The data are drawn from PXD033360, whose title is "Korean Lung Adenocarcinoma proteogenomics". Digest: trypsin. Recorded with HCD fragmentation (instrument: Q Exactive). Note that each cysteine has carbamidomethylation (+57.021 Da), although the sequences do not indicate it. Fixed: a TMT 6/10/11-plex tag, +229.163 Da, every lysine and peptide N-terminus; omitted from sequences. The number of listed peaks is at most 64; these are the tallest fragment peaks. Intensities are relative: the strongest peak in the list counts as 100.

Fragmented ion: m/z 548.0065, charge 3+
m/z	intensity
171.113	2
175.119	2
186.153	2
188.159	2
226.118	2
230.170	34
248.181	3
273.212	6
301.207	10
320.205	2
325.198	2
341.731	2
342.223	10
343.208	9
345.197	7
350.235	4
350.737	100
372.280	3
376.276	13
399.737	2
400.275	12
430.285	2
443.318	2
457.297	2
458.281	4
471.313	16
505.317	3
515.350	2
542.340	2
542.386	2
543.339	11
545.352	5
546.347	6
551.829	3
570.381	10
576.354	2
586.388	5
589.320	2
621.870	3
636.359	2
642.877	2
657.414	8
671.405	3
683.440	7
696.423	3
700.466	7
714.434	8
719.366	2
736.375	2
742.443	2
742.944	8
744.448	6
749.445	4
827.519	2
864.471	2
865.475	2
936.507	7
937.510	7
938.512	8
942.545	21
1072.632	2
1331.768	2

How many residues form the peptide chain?
12 residues long.

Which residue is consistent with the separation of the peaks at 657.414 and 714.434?
The two peaks differ by 57.020; this matches glycine (G), residue mass 57.021.

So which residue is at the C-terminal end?
K (lysine).

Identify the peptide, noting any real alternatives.
AVAVSGLDPARK
Match confidence: 99%

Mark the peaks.
350.737	y4++
230.170	intact tag
942.545	b8
471.313	b3
376.276	y1
400.275	b2
301.207	b1
570.381	b4
342.223	y4-NH3++
657.414	b5
714.434	b6
683.440	y4-NH3
700.466	y4
273.212	a1
586.388	y3-NH3
372.280	a2
621.870	y10++
671.405	y11++
696.423	b6-H2O
325.198	int PAR
171.113	int VA
1072.632	y8
399.737	y5-NH3++
827.519	b7
443.318	a3
542.386	a4
515.350	y2-NH3

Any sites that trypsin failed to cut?
The peptide has 1, after R11.

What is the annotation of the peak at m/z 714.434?
At m/z 714.434 the ion is b6, which denotes the first 6 residues (AVAVSG), charge 1+.

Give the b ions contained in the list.
b1, b2, b3, b4, b5, b6, b7 and b8.

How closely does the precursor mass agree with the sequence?
Since the calculated m/z is 548.0066, the error works out to -0.2 ppm.